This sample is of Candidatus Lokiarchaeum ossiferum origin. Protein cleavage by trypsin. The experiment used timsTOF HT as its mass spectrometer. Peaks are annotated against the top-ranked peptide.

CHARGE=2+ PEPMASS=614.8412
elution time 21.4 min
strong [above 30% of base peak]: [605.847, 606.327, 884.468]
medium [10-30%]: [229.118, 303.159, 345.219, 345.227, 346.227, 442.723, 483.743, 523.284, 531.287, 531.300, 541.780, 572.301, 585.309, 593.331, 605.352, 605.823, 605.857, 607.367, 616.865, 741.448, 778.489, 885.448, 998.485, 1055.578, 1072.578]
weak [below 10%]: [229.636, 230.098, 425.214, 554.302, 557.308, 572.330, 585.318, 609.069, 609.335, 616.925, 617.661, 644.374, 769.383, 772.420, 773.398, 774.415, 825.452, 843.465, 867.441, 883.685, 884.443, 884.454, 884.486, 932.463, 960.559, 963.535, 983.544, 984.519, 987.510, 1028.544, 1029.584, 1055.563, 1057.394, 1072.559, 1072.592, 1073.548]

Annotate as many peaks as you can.
345.227 y(3)+, 531.287 y(5)+, 644.374 y(6)+, 772.420 y(7)+, 843.465 y(8)+, 1072.578 y(10)+, 585.309 b(5)+, 884.454 b(8)+, 983.544 b(9)+, 825.452 y(8)-H2O+, 1055.563 y(10)-NH3+, 867.441 b(8)-NH3+, 605.847 precursor-H2O++, 606.327 precursor-NH3++

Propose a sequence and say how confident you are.
* RTQAQIADVAR [99%]

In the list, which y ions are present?
y3, y5, y6, y7, y8 and y10.

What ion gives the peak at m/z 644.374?
m/z 644.374 is labelled y(6)+, which refers to the last 6 residues (IADVAR), charge 1+.